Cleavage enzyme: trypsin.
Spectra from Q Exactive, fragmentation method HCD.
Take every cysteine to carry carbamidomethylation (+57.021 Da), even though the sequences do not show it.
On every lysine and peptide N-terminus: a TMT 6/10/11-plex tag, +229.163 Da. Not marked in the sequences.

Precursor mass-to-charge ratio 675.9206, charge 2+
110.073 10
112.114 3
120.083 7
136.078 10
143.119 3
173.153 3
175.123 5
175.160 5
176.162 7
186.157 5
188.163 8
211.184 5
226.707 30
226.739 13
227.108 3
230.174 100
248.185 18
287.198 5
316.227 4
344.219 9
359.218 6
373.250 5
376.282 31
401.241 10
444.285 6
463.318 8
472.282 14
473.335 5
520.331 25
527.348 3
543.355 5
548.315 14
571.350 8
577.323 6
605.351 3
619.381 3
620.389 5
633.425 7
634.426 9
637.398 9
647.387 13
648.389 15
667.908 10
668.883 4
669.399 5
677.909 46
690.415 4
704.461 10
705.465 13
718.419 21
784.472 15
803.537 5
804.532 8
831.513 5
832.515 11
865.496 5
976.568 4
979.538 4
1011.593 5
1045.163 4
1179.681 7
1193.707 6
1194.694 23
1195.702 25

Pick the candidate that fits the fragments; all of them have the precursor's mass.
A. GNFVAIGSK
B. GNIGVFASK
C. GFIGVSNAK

A, sequence GNFVAIGSK. Series b and y, matched ions: 12 for A, 5 for B and 3 for C.

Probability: 0.99
Interpreted peaks: 376.28 y1, 463.32 y2, 520.33 y3, 633.43 y4, 704.46 y5, 803.54 y6, 287.20 b1, 401.24 b2, 548.32 b3, 647.39 b4, 718.42 b5, 831.51 b6, 344.22 y5-NH3++, 373.25 a2, 619.38 a4, 120.08 imm. F, 230.17 tag ion